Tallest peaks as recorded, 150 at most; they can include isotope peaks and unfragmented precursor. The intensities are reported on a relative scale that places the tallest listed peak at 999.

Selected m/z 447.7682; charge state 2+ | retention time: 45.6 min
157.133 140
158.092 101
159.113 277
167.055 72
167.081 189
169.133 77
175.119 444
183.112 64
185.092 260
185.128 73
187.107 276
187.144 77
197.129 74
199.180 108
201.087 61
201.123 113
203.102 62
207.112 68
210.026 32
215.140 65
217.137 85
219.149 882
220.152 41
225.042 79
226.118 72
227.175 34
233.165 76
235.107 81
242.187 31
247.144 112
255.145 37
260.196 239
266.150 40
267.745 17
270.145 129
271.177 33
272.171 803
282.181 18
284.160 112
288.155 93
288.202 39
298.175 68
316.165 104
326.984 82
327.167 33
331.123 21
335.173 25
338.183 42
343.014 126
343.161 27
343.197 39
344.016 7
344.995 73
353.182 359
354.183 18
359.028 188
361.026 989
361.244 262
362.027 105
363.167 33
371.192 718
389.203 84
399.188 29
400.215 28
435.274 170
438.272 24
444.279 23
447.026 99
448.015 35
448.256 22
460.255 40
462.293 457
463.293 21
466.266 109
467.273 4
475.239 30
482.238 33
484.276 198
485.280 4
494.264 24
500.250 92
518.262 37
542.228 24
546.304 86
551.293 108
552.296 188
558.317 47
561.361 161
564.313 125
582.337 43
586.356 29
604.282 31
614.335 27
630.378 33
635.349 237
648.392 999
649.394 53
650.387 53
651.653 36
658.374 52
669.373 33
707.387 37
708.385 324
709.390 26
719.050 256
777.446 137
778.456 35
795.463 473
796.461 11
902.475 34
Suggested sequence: VFSVTTIK (near certain)
Calculated monoisotopic mass: 893.5222 Da | Precursor error: -0.4 ppm | Share of listed intensity explained: 31% | Cleavages seen: 6 of 7 | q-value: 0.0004 | Precursor neutral mass: 893.522 Da
Peak labels: 219.149 a2+; 220.152 a2+ 13C; 242.187 y2-H2O+; 247.144 b2+; 260.196 y2+; 270.145 SVT-H2O internal; 288.155 SVT internal; 316.165 b3-H2O+; 361.244 y3+; 389.203 SVTT internal; 444.279 y4-H2O+; 462.293 y4+; 463.293 y4+ 13C; 561.361 y5+; 630.378 y6-H2O+; 648.392 y6+; 649.394 y6+ 13C; 777.446 y7-H2O+; 778.456 y7-H2O+ 13C; 795.463 y7+; 796.461 y7+ 13C

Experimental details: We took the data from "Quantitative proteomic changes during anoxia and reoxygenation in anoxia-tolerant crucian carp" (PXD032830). Sample conditions: organism: Carassius carassius. Enzyme used for proteolysis: trypsin. Measurements were performed with Q Exactive as the instrument.